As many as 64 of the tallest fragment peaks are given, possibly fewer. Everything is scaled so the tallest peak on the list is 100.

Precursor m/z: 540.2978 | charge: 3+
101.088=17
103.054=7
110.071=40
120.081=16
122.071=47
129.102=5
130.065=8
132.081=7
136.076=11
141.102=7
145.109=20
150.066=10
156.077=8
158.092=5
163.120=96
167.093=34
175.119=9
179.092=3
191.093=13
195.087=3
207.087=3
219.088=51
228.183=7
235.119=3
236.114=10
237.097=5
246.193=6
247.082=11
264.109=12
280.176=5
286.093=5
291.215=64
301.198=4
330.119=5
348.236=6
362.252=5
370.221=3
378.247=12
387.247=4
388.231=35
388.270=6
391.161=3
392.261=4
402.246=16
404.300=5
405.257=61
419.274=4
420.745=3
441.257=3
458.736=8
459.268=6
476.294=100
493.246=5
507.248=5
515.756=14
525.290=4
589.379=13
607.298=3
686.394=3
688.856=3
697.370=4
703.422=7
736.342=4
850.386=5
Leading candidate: [+144.1021]-H[+57.0215]STIFENLANK[+144.1021]
Assignment confidence: 0.45
Not ruled out: [+144.1021]-HSTIFE[+57.0215]NLANK[+144.1021] 0.20
The peaks do not settle the modification site.
Precursor neutral mass: 1617.872 Da
Annotation for the first candidate: 110.071 imm(H) | 120.081 imm(F) | 145.109 whole tag | 291.215 y1 | 387.247 y2-H2O | 388.231 y2-NH3 | 391.161 int FEN | 405.257 y2 | 458.736 b6 2+ | 459.268 y3-NH3 | 476.294 y3 | 507.248 b7-NH3 2+ | 515.756 b7 2+ | 589.379 y4 | 686.394 y5-NH3 | 703.422 y5

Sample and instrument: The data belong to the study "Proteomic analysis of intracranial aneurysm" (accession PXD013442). Material from Homo sapiens was analysed. Recorded for this sample: material: brain vessel tissue; groups in itraq mix: control and three intracranial aneurysm subgroups (pooled). Cleaved with trypsin. The peptide ions were fragmented by HCD; the mass spectrometer was LTQ Orbitrap.